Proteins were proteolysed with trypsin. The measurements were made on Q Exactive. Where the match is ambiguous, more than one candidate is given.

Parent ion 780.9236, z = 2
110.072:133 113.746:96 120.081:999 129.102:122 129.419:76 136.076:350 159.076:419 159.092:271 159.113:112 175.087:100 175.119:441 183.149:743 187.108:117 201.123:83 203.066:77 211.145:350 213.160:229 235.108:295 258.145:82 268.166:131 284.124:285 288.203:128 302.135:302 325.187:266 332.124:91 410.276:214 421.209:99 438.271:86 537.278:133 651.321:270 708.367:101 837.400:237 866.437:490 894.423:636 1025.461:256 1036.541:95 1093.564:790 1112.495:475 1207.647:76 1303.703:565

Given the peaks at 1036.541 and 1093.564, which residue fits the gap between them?
Peak-to-peak difference 57.023; matches glycine (G), residue mass 57.021.

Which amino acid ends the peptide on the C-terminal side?
It is arginine (R).

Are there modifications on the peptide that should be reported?
No, none to report.

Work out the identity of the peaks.
y1 (175.119); y2 (288.203); y6 (708.367); y8 (866.437); y10 (1036.541); y11 (1093.564); y13 (1303.703); b2 (159.076); b3 (258.145); AVP internal (268.166); PLGG internal (325.187); PLGGL internal (438.271); imm. F (120.081)

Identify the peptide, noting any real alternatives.
- SAVPLGGLGTGSFELR, probability 0.99

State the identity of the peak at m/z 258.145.
m/z 258.145 is due to b3, that is, the first 3 residues (SAV), charge 1+.

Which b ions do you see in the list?
b2 and b3.

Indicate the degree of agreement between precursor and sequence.
The calculated m/z comes out at 780.9227, for an error of +1.2 ppm.